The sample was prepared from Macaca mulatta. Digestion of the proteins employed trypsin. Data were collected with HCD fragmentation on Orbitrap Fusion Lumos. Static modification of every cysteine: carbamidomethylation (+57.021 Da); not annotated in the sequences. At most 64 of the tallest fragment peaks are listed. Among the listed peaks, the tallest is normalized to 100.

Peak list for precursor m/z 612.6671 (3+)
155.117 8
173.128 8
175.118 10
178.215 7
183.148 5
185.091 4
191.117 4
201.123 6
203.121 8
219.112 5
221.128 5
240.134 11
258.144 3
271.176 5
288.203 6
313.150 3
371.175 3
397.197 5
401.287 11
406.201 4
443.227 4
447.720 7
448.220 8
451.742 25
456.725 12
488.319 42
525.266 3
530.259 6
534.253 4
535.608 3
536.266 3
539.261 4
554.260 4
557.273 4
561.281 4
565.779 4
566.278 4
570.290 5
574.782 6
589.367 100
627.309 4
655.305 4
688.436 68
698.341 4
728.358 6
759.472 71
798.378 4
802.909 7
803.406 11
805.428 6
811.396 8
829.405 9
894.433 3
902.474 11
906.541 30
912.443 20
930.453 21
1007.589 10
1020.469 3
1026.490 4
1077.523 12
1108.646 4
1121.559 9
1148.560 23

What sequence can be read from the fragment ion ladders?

The uncharged mass of the precursor at m/z 612.6671 (3+) is 1834.979 Da.

Series: y; read from: C-terminus; start: water plus a proton (19.018):
y1 175.118: +156.100 = R
y2 288.203: +113.085 = L/I
y3 401.287: +113.084 = L/I
y4 488.319: +87.032 = S
y5 589.367: +101.048 = T
y6 688.436: +99.069 = V
y7 759.472: +71.036 = A
y8 906.541: +147.069 = F
y9 1007.589: +101.048 = T
y10 1108.646: +101.057 = T
From: last y ion; to: whole peptide (MH+); difference: 727.34 = a gap, left open

The b ions, taken from the N-terminus, build up from a proton (1.007):
b2 258.144: +257.137 = a gap, perhaps E + K, or R + T
b ion 570.290: +312.146 = a gap, left open
b ion 627.309: +57.019 = G
b ion 728.358: +101.049 = T
b ion 829.405: +101.047 = T
b ion 930.453: +101.048 = T
b ion 1077.523: +147.070 = F
b ion 1148.560: +71.037 = A

Result: {257.137}{312.146}GTTTFAVTSLLR, incomplete where a mass is shown. I and L are not distinguished.

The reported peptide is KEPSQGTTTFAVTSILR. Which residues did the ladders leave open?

The gap of 257.137 is KE, calculated 257.138.
The gap of 312.146 is PSQ, calculated 312.143.
The whole peptide comes to 1834.979 Da, against 1834.979 measured.

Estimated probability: 0.99
Ions assigned: 589.37 -> y5, 759.47 -> y7, 688.44 -> y6, 488.32 -> y4, 906.54 -> y8, 1148.56 -> b11, 930.45 -> b9, 912.44 -> b9-H2O, 1077.52 -> b10, 456.73 -> b9-H2O++, 240.13 -> b2-H2O, 401.29 -> y3, 175.12 -> y1, 1007.59 -> y9, 829.41 -> b8, 173.13 -> internal-VT-CO, 811.40 -> b8-H2O, 574.78 -> b11++, 530.26 -> b10-H2O++, 201.12 -> internal-VT, 288.20 -> y2, 728.36 -> b7, 219.11 -> internal-FA, 570.29 -> b5, 271.18 -> y2-NH3, 566.28 -> b11-H2O++ M+1, 565.78 -> b11-H2O++, 406.20 -> b8-H2O++, 185.09 -> internal-PS, 191.12 -> internal-FA-CO, 539.26 -> b10++, 627.31 -> b6, 1108.65 -> y10, 313.15 -> internal-PSQ, 258.14 -> b2